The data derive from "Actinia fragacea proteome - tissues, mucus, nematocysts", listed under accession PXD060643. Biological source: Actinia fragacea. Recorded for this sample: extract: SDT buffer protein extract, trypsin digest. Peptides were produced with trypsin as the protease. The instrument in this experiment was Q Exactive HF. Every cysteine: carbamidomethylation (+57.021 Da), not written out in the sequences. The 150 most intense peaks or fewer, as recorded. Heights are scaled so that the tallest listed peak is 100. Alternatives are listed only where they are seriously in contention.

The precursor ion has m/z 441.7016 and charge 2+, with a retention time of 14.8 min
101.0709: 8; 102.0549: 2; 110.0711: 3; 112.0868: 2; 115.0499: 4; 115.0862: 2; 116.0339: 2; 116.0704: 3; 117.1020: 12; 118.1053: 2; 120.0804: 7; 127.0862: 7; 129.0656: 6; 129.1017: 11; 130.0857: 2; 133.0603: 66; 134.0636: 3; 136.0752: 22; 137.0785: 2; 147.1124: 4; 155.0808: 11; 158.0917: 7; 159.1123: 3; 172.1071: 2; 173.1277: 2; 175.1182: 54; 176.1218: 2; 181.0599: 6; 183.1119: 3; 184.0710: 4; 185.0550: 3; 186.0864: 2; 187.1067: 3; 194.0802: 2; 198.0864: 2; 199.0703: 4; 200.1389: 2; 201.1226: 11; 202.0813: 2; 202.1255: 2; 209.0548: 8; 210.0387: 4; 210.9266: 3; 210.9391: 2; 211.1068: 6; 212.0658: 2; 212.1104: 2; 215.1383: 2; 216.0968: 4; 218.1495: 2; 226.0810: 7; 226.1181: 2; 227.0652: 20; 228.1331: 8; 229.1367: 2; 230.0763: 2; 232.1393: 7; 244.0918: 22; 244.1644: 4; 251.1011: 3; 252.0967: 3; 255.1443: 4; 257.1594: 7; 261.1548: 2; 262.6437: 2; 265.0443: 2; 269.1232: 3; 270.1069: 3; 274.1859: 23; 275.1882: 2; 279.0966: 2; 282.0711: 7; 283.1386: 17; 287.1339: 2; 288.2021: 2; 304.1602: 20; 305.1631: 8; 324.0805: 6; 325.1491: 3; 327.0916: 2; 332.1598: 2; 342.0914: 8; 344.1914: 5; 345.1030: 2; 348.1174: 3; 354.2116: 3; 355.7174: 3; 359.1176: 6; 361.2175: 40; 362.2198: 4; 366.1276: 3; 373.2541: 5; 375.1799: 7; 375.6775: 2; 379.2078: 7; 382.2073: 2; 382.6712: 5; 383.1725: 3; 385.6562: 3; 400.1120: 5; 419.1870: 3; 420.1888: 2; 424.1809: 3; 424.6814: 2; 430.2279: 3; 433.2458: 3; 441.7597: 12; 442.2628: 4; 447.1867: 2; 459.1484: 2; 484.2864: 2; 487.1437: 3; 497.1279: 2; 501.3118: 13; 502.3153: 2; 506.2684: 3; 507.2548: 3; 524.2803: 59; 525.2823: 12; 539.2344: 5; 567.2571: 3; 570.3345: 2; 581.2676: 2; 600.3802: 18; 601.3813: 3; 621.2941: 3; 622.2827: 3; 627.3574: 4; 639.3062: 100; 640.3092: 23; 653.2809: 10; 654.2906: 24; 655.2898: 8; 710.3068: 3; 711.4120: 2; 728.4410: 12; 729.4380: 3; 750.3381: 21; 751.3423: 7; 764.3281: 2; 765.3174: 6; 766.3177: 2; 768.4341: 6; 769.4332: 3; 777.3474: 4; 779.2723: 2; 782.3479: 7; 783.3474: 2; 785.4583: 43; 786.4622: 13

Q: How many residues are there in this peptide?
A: Number of residues: 7.

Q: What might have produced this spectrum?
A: DQDYSVR
Est. probability: 95%

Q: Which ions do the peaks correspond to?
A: 175.1182 is y1; 274.1859 is y2; 361.2175 is y3; 524.2803 is y4; 262.6437 is y4++; 639.3062 is y5; 244.0918 is b2; 359.1176 is b3; 158.0917 is y1-NH3; 257.1594 is y2-NH3; 344.1914 is y3-NH3; 506.2684 is y4-H2O; 507.2548 is y4-NH3; 621.2941 is y5-H2O; 622.2827 is y5-NH3; 750.3381 is y6-NH3; 375.1799 is y6-H2O++; 226.0810 is b2-H2O; 227.0652 is b2-NH3; 342.0914 is b3-NH3; 216.0968 is a2; 159.1123 is internal SV-CO; 187.1067 is internal SV; 251.1011 is internal YS; 279.0966 is internal DY; 348.1174 is internal DYS-H2O; 366.1276 is internal DYS; 101.0709 is Imm-Q; 112.0868 is Imm-R-NH3; 136.0752 is Imm-Y; 137.0785 is Imm-Y iso1; 176.1218 is y1 iso1; 275.1882 is y2 iso1; 362.2198 is y3 iso1; 525.2823 is y4 iso1; 640.3092 is y5 iso1; 751.3423 is y6-NH3 iso1

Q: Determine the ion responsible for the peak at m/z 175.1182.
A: The ion observed at m/z 175.1182 is y1. It represents the last residue (R), charge 1+.

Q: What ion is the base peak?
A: m/z 639.3062: y5, the last 5 residues (DYSVR), charge 1+.

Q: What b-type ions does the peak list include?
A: b2 and b3.

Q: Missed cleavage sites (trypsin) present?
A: Missed cleavages: none.